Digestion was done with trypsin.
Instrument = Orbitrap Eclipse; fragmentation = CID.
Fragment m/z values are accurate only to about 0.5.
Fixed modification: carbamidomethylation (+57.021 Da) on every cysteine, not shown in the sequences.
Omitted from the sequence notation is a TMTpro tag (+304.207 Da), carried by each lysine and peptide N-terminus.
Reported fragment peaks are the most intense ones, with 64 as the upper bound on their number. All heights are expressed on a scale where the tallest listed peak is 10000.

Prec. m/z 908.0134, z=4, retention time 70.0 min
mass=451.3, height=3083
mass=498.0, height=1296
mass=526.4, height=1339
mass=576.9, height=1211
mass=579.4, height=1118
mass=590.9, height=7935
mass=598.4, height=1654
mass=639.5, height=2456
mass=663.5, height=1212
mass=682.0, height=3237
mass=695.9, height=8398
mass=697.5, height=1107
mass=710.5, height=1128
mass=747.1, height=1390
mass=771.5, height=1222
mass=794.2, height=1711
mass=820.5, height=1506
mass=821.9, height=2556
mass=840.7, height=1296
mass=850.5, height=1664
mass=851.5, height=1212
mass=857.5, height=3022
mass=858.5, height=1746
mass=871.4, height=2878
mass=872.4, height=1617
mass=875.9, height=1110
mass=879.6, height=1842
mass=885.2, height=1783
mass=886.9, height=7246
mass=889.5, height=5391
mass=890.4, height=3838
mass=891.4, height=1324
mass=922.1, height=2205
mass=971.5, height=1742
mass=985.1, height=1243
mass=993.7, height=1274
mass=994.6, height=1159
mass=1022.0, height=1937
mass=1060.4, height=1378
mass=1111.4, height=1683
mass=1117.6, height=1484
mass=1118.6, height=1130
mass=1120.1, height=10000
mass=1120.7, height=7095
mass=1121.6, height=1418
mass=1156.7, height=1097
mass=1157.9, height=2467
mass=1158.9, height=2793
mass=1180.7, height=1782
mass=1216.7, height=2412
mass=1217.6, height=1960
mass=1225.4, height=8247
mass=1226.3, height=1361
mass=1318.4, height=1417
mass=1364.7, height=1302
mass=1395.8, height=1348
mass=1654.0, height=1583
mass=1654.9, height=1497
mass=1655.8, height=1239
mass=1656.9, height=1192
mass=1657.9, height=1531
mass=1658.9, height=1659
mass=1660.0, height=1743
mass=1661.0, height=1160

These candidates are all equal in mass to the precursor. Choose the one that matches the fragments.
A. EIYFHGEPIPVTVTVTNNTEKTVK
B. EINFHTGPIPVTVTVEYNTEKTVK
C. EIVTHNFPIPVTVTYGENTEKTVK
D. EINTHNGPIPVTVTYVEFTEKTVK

Choice A (EIYFHGEPIPVTVTVTNNTEKTVK).

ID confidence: 0.99
Peak labels:
mz,ion
1120.1,y15++
695.9,b9++
1225.4,y17++
590.9,b7++
682.0,y13+++
451.3,y1
857.5,b4
1158.9,b18++
821.9,y9++
639.5,b8++
922.1,y11++
885.2,b13-H2O++
1180.7,b7
858.5,b4 isotope
971.5,y12++
794.2,b11++
1318.4,y19++
526.4,b6++
498.0,b5++
985.1,b15-H2O++
771.5,y8++
710.5,b3